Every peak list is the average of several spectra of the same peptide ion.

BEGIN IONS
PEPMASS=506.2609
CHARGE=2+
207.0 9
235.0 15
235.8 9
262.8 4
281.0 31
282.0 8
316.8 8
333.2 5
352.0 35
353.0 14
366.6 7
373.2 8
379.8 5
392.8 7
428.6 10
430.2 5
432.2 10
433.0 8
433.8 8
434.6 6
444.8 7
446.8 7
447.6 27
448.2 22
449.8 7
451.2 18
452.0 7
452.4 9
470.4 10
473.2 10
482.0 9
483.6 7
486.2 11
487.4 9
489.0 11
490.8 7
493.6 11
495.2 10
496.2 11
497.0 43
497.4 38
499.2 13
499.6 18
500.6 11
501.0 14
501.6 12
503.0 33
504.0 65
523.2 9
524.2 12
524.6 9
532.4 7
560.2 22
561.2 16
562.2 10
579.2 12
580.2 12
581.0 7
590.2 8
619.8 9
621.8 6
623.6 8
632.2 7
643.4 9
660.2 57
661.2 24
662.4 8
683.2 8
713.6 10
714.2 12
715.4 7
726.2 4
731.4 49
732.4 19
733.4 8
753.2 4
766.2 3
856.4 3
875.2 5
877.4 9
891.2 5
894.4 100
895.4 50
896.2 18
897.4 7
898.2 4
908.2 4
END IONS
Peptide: VFGQEVAYV [99%]
Modified residues: none | Chemical formula: C48H70N10O14 | Calculated monoisotopic mass: 1010.5073 Da | Share of listed intensity explained: 37% | Bonds covered: 5 of 8
Fragment annotation: y2 at 281.0, y3 at 352.0, y4 at 451.2, b4 at 432.2, b6 at 660.2, b7 at 731.4, b8 at 894.4, b7-NH3 at 714.2, b8-NH3 at 877.4, parent-H2O 2+ at 497.0, b6 M+1 at 661.2, b7 M+1 at 732.4, b8 M+1 at 895.4

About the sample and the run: Sample origin: Danio rerio. Fragment ions were generated by CID. Fragment tolerance: 0.5 m/z.